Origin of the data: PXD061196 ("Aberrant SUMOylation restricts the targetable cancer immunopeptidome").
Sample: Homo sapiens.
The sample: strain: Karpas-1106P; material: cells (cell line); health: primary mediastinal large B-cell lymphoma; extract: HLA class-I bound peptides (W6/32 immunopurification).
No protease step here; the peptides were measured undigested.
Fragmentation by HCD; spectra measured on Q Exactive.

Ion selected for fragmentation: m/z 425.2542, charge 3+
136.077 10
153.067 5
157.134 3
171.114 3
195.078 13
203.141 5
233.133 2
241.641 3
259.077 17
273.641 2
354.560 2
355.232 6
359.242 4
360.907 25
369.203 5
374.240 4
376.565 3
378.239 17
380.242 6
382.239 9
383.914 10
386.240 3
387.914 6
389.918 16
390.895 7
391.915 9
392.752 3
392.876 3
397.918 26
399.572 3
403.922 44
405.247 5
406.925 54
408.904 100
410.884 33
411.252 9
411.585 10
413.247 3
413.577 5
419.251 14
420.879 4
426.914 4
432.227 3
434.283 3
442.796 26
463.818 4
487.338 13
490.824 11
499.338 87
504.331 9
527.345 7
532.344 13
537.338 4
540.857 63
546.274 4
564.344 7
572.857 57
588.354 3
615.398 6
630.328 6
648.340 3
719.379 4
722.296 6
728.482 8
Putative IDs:
  (ac)-SM(ox)LRLQKRLA, 99%
Modifications: acetylation on the N-terminus and oxidation on M2 | Elemental formula: C54H100N18O15S | Monoisotopic mass: 1272.7336 Da | Intensity explained: 44% | Cleavages seen: 8 of 9 | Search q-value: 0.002 | Source protein: Large ribosomal subunit protein eL19 (RPL19, P84098) | Protein positions: 2-11 | Protein's organism: Homo sapiens
Fragment ions: y2 203.141 | b2-H2O 259.077 | b4++ 273.641 | y3 359.242 | y9+++ 382.239 | precursor-CH4SO+++ 403.922 | precursor-H2O+++ 419.251 | y7-NH3++ 434.283 | y7++ 442.796 | y4 487.338 | y8-NH3++ 490.824 | y8++ 499.338 | y9-CH4SO++ 540.857 | b4 546.274 | y9-NH3++ 564.344 | y9++ 572.857 | y5 615.398 | y6 728.482